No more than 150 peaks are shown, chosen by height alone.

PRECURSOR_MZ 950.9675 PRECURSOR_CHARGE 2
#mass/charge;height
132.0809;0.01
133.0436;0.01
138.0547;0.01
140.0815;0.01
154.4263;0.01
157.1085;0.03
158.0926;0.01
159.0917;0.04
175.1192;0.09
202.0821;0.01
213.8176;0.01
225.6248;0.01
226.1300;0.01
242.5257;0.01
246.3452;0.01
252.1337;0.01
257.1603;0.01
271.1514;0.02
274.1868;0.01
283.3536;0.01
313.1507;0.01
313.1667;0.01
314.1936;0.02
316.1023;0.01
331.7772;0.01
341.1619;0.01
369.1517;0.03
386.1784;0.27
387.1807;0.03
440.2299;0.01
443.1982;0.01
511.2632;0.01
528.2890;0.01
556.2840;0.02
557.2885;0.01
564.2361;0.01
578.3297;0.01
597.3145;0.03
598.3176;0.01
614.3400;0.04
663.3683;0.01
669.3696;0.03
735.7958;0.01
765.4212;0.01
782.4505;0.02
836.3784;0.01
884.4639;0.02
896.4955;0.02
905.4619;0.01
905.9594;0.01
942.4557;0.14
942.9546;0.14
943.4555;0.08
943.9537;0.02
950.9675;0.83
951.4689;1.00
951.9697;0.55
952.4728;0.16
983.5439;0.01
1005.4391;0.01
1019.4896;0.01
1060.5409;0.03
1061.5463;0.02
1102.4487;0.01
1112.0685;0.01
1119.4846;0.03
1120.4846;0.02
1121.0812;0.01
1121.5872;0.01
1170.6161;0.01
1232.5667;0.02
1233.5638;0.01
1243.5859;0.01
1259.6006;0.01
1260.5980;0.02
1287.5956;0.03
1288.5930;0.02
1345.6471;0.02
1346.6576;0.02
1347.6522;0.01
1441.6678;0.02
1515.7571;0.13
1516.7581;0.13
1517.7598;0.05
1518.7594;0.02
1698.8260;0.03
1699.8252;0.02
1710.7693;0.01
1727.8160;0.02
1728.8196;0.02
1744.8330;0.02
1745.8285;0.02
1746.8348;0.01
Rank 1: RNDGILLNAC[Carbamidomethyl]C[Carbamidomethyl]PGWVR
Confidence in the match: very high, 99%
Other candidates: none close
Chemical formula: C80H129N27O23S2
Calculated mass: 1899.9196 Da
Share of listed intensity explained: 89%
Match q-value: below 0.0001
Source protein: carbonyl reductase (NADPH) (cbr1, A0A1L2DSA5)
Species: Dicentrarchus labrax
Stretches of unproven order: A9-C11, P12-G13
Labelled peaks:
m/z 133.04: imm(C(cam))
m/z 157.11: y1-H2O+
m/z 158.09: y1-NH3+
m/z 159.09: imm(W)
m/z 175.12: y1+
m/z 257.16: y2-NH3+
m/z 271.15: b2+
m/z 274.19: y2+
m/z 341.16: int. PGW
m/z 369.15: b3-NH3+
m/z 386.18: b3+
m/z 387.18: b3+ iso1
m/z 440.23: int. PGWV
m/z 443.20: b4+
m/z 528.29: a5+
m/z 556.28: b5+
m/z 557.29: b5+ iso1
m/z 597.31: y5-NH3+
m/z 598.32: y5-NH3+ iso1
m/z 614.34: y5+
m/z 669.37: b6+
m/z 765.42: b7-NH3+
m/z 782.45: b7+
m/z 896.50: b8+
m/z 942.46: precursor-NH3++
m/z 942.95: precursor-NH3++ iso1
m/z 943.46: precursor-NH3++ iso2
m/z 943.95: precursor-NH3++ iso3
m/z 950.97: precursor++
m/z 951.47: precursor++ iso1
m/z 951.97: precursor++ iso2
m/z 952.47: precursor++ iso3
m/z 1005.44: y8+
m/z 1102.45: y9-NH3+
m/z 1119.48: y9+
m/z 1120.48: y9+ iso1
m/z 1232.57: y10+
m/z 1233.56: y10+ iso1
m/z 1259.60: a11+
m/z 1260.60: a11+ iso1
m/z 1287.60: b11+
m/z 1288.59: b11+ iso1
m/z 1345.65: y11+
m/z 1346.66: y11+ iso1
m/z 1347.65: y11+ iso2
m/z 1441.67: b13+
m/z 1515.76: y13+
m/z 1516.76: y13+ iso1
m/z 1517.76: y13+ iso2
m/z 1518.76: y13+ iso3
m/z 1744.83: y15+
m/z 1745.83: y15+ iso1
m/z 1746.83: y15+ iso2

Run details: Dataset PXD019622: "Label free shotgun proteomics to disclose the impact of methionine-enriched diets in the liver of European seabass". The specimen is from Dicentrarchus labrax. Experimental condition: material: liver; time: 85 days of feeding. Proteins were digested with trypsin. The measurements were made on Q Exactive.